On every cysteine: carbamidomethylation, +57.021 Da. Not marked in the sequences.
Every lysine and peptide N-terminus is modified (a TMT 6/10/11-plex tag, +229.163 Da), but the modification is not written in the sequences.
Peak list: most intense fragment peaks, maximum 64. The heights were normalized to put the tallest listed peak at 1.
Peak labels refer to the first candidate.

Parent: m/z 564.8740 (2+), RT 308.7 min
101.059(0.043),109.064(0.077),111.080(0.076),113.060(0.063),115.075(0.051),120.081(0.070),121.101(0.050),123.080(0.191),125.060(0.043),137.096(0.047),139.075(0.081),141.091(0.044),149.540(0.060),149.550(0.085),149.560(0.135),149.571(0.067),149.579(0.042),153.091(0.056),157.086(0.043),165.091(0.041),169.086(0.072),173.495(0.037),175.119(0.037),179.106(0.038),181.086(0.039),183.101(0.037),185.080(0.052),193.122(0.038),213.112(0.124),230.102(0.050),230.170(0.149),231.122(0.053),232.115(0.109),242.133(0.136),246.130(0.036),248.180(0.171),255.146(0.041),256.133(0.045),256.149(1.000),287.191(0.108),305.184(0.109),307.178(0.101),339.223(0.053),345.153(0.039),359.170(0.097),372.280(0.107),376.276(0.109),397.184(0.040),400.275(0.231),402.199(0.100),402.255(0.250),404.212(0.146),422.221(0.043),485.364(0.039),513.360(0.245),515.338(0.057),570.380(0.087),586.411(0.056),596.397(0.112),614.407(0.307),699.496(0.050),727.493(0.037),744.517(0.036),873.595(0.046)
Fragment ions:
ion	m/z
y1	175.119
whole tag	230.170
y3	402.255
y4	515.338
a4	586.411
b4-H2O	596.397
b4	614.407
a5	699.496
b5	727.493
Top hit: LSLAIARR
Conf.: low
Not ruled out: nothing close
Measured neutral mass: 1127.733 Da

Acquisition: Origin (species): Sus scrofa domesticus. Conditions of this sample: strain: Large White; material: myocardial tissue. Enzyme: trypsin. Peptides were fragmented with HCD and the spectra were recorded on Orbitrap Fusion.